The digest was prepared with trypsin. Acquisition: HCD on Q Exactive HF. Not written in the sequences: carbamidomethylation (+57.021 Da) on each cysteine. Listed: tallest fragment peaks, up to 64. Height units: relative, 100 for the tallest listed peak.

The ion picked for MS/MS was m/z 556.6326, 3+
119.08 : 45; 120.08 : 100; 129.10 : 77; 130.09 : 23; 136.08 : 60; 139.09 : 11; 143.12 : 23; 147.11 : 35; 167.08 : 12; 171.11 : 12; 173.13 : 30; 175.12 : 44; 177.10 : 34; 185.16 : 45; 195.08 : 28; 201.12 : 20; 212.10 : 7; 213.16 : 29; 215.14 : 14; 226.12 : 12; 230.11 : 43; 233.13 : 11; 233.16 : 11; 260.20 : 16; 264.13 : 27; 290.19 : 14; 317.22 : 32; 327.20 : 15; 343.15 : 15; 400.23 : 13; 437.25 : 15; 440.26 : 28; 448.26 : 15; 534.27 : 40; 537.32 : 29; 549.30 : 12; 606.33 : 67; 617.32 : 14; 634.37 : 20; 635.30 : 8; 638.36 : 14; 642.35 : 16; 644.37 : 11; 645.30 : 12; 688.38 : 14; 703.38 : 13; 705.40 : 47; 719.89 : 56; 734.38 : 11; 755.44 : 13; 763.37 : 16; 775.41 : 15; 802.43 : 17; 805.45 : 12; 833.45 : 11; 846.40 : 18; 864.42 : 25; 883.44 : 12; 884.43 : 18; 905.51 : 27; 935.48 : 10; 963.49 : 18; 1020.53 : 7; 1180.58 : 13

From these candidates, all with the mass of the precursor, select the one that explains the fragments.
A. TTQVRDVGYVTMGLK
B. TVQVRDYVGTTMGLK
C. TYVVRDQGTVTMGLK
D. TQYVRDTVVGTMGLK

Answer: D

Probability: 0.99
Identified fragments:
  129.10 y1-H2O
  130.09 y1-NH3
  136.08 immonium Y
  147.11 y1
  212.10 b2-H2O
  230.11 b2
  260.20 y2
  317.22 y3
  448.26 y4
  534.27 internal-YVRD
  549.30 y5
  606.33 y6
  638.36 y12 2+
  705.40 y7
  719.89 y13 2+
  763.37 b6
  775.41 y14-NH3 2+
  846.40 b7-H2O
  864.42 b7
  905.51 y9
  963.49 b8
  1020.53 y10